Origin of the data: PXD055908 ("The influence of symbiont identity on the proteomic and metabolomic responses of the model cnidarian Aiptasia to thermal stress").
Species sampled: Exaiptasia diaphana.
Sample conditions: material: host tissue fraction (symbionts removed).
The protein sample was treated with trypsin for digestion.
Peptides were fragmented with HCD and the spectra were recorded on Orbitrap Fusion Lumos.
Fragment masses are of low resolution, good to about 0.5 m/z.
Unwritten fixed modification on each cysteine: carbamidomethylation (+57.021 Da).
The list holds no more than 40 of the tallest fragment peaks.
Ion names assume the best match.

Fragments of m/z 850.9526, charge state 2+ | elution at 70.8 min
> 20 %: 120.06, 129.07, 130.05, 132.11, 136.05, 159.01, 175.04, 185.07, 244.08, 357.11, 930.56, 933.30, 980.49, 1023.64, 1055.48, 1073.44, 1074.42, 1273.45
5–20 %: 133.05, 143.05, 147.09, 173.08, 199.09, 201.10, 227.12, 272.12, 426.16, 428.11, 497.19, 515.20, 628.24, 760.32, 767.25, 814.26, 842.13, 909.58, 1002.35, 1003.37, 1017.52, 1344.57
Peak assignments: 147.09 [y1 +K], 760.32 [y6], 1002.35 [y8 +NQ], 1073.44 [y9 +A], 1273.45 [y11 +SL], 1344.57 [y12 +A], 244.08 [b2 +DQ], 357.11 [b3 +I], 428.11 [b4 +A], 515.20 [b5 +S], 628.24 [b6 +L], 129.07 [y1-H2O], 1055.48 [y9-H2O], 227.12 [b2-NH3], 497.19 [b5-H2O], 842.13 [precursor-H2O 2+], 136.05 [imm(Y)], 1074.42 [y9 M+1]
Likeliest peptide: DQIASLANQYSHILK, 0.99
Modified residues: none
Elemental formula: C75H121N21O24
Share of listed intensity explained: 51%
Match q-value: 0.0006
From protein: Aconitate hydratase, mitochondrial (A0A913X5C2)
Position in protein: 313-327
Order not shown by the fragments: D1-Q2, N8-Q9, Y10-L14